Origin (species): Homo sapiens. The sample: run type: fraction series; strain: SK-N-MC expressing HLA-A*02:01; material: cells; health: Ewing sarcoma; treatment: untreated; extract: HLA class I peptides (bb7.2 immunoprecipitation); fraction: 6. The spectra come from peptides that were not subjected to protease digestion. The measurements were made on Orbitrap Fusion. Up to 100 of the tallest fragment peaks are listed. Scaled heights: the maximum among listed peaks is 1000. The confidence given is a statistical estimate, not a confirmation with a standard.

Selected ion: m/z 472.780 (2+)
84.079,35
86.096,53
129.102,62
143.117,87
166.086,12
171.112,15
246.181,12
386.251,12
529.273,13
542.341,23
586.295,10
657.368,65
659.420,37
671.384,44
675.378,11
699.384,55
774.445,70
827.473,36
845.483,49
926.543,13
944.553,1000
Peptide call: GLDSRGLKV
Confidence in the match: 99%
Modified residues: none
Elemental formula: C40H73N13O13
Theoretical neutral mass: 943.5451 Da
Intensity explained: 86%
Backbone bonds with an ion: 6 of 8
From protein: Heterogeneous nuclear ribonucleoprotein U-like protein 2 (HNRNPUL2, Q1KMD3)
Residues: 19-27
Protein's organism: Homo sapiens
Peak assignments:
imm. K-17	84.079
imm. L/I	86.096
a2	143.117
b2	171.112
y2	246.181
b5	529.273
b6	586.295
y6	659.420
a7	671.384
b7	699.384
y7	774.445
b8	827.473
p	944.553